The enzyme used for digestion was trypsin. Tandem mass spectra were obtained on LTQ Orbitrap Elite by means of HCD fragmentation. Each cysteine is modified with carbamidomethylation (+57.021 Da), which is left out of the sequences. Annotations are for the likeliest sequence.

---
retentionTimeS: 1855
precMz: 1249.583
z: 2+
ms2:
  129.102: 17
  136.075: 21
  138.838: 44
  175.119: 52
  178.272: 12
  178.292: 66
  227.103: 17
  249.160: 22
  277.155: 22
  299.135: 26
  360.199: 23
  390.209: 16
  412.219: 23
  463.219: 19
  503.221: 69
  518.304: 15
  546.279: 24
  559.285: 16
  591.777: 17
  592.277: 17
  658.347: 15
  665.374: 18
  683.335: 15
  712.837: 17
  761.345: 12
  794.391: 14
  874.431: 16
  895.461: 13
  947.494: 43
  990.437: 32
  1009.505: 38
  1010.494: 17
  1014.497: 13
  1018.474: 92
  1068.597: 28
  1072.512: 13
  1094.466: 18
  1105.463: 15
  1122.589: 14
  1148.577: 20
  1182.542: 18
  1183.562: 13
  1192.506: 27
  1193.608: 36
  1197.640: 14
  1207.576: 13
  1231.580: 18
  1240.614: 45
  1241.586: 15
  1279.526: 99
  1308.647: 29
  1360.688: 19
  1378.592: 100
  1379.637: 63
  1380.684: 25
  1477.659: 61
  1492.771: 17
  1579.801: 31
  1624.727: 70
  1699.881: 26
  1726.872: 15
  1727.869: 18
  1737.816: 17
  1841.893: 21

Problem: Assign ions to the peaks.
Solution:
* 175.119 = y1 +R
* 360.199 = y3 +GQ
* 546.279 = y4 +W
* 683.335 = y5 +H
* 990.437 = y7 +FC
* 1105.463 = y8 +D
* 1192.506 = y9 +S
* 1279.526 = y10 +S
* 1378.592 = y11 +V
* 1477.659 = y12 +V
* 1624.727 = y13 +F
* 1737.816 = y14 +L
* 1018.474 = y17++ +PSN
* 277.155 = b2 +YL
* 463.219 = b4 +AD
* 761.345 = b7 +PSN
* 874.431 = b8 +L
* 249.160 = a2
* 299.135 = internal-PSN
* 412.219 = internal-PSNL
* 559.285 = internal-PSNLF
* 136.075 = imm(Y)

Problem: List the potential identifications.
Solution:
#1 YLADPSNLFVVSSDFCHWGQR [near certain]

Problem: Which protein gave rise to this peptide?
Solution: Protein MEMO1 (Memo1, Q91VH6), residues 176 to 196.